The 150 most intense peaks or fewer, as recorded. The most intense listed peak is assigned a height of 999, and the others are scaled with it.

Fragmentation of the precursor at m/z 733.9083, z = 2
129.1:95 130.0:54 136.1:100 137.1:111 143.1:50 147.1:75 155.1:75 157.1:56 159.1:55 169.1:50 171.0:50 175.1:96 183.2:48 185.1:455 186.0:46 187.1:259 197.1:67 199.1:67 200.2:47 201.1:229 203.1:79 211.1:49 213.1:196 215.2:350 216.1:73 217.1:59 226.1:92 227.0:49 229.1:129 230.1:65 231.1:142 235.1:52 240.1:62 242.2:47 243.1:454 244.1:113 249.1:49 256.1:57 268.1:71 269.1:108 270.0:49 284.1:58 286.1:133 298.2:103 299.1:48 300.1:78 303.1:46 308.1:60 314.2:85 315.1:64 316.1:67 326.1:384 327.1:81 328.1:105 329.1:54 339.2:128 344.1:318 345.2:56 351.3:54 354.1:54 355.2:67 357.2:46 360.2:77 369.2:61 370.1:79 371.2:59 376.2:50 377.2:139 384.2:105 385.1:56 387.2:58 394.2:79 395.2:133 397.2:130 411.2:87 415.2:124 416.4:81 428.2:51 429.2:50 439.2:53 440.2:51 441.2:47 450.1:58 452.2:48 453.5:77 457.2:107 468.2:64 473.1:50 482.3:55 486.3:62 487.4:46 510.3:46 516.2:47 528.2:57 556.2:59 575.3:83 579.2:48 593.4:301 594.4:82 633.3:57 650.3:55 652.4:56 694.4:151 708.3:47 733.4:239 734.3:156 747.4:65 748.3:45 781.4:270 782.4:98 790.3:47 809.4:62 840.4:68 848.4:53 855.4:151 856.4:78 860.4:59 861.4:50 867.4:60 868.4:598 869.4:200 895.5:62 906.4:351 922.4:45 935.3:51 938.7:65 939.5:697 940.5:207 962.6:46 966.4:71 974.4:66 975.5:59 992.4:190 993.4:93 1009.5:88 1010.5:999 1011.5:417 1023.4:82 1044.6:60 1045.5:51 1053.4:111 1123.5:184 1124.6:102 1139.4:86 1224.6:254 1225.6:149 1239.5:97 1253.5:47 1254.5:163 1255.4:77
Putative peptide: IETIAASSTPTPIR(+10)
Probability correct: 99%
Modifications: a heavy SILAC label on R14 | Calculated monoisotopic mass: 1465.8016 Da | Mass error: +0.3 ppm | From protein: Arf-GAP with GTPase, ANK repeat and PH domain-containing protein 3 (AGAP3, Q96P47) | Residues: 316-329 | Organism: Homo sapiens | Observed mass: 1465.802 Da
Interpreted peaks: y1 (185.1); a2 (215.2); b2 (243.1); y2 (298.2); a3 (316.1); b3-H2O (326.1); b3 (344.1); y3-H2O (377.2); y3 (395.2); b4-H2O (439.2); b4 (457.2); b5-H2O (510.3); b5 (528.2); y5-H2O (575.3); y5 (593.4); y5 M+1 (594.4); y6 (694.4); y7 (781.4); y7 M+1 (782.4); y8 (868.4); y8 M+1 (869.4); y9-NH3 (922.4); y9 (939.5); y9 M+1 (940.5); y10 (1010.5); y10 M+1 (1011.5); a11 (1044.6); y11 (1123.5); y11 M+1 (1124.6); y12 (1224.6); y12 M+1 (1225.6)

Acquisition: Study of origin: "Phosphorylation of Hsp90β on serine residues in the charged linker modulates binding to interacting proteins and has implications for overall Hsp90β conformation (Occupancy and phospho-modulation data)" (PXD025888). Origin (species): Homo sapiens. Instrument used: Orbitrap Fusion. Fragments were measured at unit resolution, so match them within 0.5 m/z.